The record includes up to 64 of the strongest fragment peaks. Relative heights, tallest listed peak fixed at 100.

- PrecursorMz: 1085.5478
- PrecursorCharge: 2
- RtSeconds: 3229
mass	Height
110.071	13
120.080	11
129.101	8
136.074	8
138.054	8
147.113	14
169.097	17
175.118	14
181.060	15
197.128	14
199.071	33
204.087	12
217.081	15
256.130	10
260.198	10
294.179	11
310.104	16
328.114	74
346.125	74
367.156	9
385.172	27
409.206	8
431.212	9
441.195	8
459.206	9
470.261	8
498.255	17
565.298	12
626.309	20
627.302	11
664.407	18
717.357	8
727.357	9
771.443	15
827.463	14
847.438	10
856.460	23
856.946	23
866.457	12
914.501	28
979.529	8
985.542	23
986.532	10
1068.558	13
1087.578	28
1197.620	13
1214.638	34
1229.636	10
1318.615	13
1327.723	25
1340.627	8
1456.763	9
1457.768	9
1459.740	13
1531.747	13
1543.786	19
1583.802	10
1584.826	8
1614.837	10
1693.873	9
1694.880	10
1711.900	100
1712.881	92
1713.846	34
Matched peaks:
y1: 147.113
y2: 260.198
y6: 664.407
y7: 827.463
y8: 914.501
y9: 985.542
y11: 1214.638
y12: 1327.723
y13: 1456.763
y14: 1543.786
y15: 1614.837
y16: 1711.900
y16(2+): 856.460
b2: 217.081
b3: 346.125
b4: 459.206
b6: 627.302
y1-H2O: 129.101
y10-H2O: 1068.558
y11-NH3: 1197.620
y16-H2O: 1693.873
y16-NH3: 1694.880
y16-H2O(2+): 847.438
b2-H2O: 199.071
b3-H2O: 328.114
b4-H2O: 441.195
a4: 431.212
internal-PA: 169.097
internal-PAS: 256.130
internal-PASE: 385.172
internal-PASEI: 498.255
imm F: 120.080
imm Y: 136.074
y13 13C: 1457.768
Proposed peptide: ESEIPASEIQTASYGFSLLK, confident
Modified residues: none
Formula: C97H152N22O34
Error: -1.4 ppm
Share of listed intensity explained: 60%
Backbone bonds with an ion: 14 of 19
Source protein: AHNAK nucleoprotein 2 (AHNAK2, A0A3Q1MK97)
Order not fixed by the main ion series: E1-S2, Q10-T11, G15-L18

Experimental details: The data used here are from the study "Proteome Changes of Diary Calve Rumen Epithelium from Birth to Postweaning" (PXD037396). The sample under study is from Bos taurus. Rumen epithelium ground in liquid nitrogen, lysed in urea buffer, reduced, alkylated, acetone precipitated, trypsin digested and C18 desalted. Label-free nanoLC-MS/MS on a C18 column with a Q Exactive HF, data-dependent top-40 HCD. Conditions of this sample: strain: Holstein; material: rumen epithelium. Protein digestion was performed with trypsin. The fragmentation method was HCD, and the measurements were made on Q Exactive HF.